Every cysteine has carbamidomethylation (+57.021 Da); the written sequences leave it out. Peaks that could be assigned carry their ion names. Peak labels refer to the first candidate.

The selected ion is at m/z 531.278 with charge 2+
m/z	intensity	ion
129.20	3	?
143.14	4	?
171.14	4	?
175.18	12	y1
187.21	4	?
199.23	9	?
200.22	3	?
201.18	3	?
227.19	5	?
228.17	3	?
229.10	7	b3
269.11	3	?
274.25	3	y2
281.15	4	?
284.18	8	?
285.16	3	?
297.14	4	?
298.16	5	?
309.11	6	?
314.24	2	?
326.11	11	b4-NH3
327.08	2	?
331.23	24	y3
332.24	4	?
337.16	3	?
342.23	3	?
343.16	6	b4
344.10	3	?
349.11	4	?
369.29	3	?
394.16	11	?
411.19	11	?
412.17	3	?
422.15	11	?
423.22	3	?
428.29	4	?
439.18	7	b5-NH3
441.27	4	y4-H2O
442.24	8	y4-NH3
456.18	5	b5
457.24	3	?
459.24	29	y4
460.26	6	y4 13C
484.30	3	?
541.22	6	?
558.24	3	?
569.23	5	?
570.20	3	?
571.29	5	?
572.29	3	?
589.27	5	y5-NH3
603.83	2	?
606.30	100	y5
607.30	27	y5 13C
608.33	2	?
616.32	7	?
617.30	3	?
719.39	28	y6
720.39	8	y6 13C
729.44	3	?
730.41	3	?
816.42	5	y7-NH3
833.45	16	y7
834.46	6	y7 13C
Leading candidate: GGNNLFQGVR
ID confidence: 99%
Alternative assignments: none
Formula: C45H72N16O14
Explained intensity: 63%
Cleavages seen: 7 of 9
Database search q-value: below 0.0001
Organism: Trichodesmium erythraeum
Order not fixed by the main ion series: G1-N3

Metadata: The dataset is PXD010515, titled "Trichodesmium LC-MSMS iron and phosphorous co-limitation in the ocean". The sample is from Trichodesmium erythraeum IMS101. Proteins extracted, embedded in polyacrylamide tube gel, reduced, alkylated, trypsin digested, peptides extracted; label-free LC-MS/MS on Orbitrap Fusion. Experimental condition: strain: IMS101. Digestion was done with trypsin. Data acquired on Orbitrap Fusion. Fragment masses are of low resolution, good to about 0.5 m/z.